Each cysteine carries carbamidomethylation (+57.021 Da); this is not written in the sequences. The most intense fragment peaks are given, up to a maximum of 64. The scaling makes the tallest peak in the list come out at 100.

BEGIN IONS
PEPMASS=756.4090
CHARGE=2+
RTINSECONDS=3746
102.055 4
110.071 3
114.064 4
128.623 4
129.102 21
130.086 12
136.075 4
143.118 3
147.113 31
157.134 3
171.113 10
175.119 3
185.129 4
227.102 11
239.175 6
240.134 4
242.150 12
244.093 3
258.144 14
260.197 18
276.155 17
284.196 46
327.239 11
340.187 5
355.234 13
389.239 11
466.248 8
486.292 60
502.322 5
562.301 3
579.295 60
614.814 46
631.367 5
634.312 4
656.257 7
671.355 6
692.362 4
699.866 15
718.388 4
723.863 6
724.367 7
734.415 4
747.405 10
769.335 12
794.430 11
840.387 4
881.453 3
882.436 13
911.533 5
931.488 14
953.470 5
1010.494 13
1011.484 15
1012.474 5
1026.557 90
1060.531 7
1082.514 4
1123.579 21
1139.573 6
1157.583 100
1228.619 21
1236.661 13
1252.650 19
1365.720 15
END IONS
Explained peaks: 147.113 is y1 +K, 276.155 is y2 +E, 389.239 is y3 +I, 502.322 is y4 +I, 631.367 is y5 +E, 794.430 is y6 +Y, 931.488 is y7 +H, 466.248 is y7(2+), 1060.531 is y8 +E, 1157.583 is y9 +P, 579.295 is y9(2+), 1228.619 is y10 +A, 614.814 is y10(2+), 671.355 is y11(2+) +I, 699.866 is y12(2+) +G, 171.113 is b2 +LG, 284.196 is b3 +I, 355.234 is b4 +A, 718.388 is b7 +PEH, 881.453 is b8 +Y, 1010.494 is b9 +E, 1123.579 is b10 +I, 1236.661 is b11 +I, 129.102 is y1-H2O, 130.086 is y1-NH3, 258.144 is y2-H2O, 1139.573 is y9-H2O, 143.118 is a2, 327.239 is a4, 747.405 is p-H2O(2+), 157.134 is int IA-CO, 185.129 is int IA, 227.102 is int PE, 242.150 is int GIA, 102.055 is immonium E, 110.071 is immonium H, 136.075 is immonium Y
Assignment: LGIAPEHYEIIEK
Probability: 99%
PTMs: none | Chemical formula: C70H110N16O21 | Calculated mass: 1510.8031 Da | Intensity explained: 65% | Cleavages seen: 12 of 12 | Taxon: Bacteroides intestinalis | Precursor neutral mass: 1510.803 Da
Looks chimeric with: TVREVLAAADPELK (2+), giving 260.197 is y2, 486.292 is y4, 911.533 is b9, 1026.557 is b10, 1252.650 is b12

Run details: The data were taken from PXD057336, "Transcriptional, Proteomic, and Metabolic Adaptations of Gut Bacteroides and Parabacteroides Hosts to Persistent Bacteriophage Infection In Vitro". Protein digestion was performed with trypsin. Instrument used: Orbitrap Exploris 480. Fragmentation used: HCD.